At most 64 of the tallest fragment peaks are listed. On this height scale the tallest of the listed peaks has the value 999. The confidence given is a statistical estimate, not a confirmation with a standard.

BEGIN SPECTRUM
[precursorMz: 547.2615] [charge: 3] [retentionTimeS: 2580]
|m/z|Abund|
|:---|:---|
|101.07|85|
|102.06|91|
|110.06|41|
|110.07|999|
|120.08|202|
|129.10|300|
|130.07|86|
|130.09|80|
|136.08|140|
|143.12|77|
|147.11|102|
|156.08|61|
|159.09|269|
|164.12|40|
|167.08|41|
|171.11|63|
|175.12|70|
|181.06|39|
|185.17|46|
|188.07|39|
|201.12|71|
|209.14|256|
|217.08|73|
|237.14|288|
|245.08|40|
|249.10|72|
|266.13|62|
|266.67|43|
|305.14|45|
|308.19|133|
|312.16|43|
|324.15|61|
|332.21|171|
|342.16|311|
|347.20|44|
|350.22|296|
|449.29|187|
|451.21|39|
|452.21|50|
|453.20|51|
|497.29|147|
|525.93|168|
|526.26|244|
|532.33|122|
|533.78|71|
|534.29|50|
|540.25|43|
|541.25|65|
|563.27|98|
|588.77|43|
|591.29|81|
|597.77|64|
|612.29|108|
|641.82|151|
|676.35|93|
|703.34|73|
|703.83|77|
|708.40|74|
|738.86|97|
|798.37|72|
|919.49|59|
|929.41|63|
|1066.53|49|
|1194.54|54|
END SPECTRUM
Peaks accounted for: 102.06 is a_1 | 120.08 is immonium F | 129.10 is y_1-H2O | 130.07 is y_2-NH3++ | 130.09 is y_1-NH3 | 147.11 is y_1 | 217.08 is a_2 | 245.08 is b_2 | 347.20 is y_3 | 533.78 is y_9++ | 541.25 is precursor-H2O+++ | 563.27 is y_5 | 591.29 is y_10++ | 641.82 is y_11++ | 676.35 is y_6 | 919.49 is y_8 | 1066.53 is y_9
First choice: EDITDFDKLSEAEK
How sure: 99%
PTMs: none; Monoisotopic mass: 1638.7625 Da; Precursor error: +0.1 ppm; Bond coverage: 9 of 13; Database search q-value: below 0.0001; Source protein: Altered inheritance of mitochondria protein 9, mitochondrial (AIM9, P40053); Residues: 466-479; Protein's organism: Saccharomyces cerevisiae; Precursor neutral mass: 1638.763 Da

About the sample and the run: The sample material stems from Saccharomyces cerevisiae. The sample: material: mitochondria; genotype: wild type; method: Orbitrap Exploris 480, DDA positive mode. The enzyme used for digestion was trypsin. Fragment ions were generated by HCD.